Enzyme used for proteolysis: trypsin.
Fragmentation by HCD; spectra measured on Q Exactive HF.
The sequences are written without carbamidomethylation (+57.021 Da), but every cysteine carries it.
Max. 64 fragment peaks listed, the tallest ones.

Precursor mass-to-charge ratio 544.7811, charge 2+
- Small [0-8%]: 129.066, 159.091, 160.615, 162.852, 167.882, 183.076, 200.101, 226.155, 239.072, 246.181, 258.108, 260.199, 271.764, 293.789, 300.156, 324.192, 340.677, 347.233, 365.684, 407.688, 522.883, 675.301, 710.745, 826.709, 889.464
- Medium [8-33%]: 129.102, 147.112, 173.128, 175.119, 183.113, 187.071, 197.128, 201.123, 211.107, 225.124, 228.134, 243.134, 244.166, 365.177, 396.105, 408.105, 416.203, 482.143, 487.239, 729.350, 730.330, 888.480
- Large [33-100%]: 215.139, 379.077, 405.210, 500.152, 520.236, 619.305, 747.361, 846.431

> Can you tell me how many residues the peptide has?
The peptide is 9 residues long.

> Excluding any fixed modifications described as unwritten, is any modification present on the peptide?
No modification to report.

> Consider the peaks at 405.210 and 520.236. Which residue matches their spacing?
Delta = 115.026; match: aspartate (D) (residue mass 115.027).

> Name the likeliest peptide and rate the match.
* EIVQVDTER [secure]

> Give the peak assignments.
175.119  y1
215.139  a2
225.124  b2-18
228.134  int. VQ
243.134  b2
324.192  b3-18
365.177  y6-18^2+
405.210  y3
520.236  y4
619.305  y5
729.350  y6-18
730.330  y6-17
747.361  y6
846.431  y7

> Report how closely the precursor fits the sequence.
Calculation gives m/z 544.7828, hence an error of -3.0 ppm.

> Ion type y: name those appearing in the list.
y1, y3, y4, y5, y6 and y7.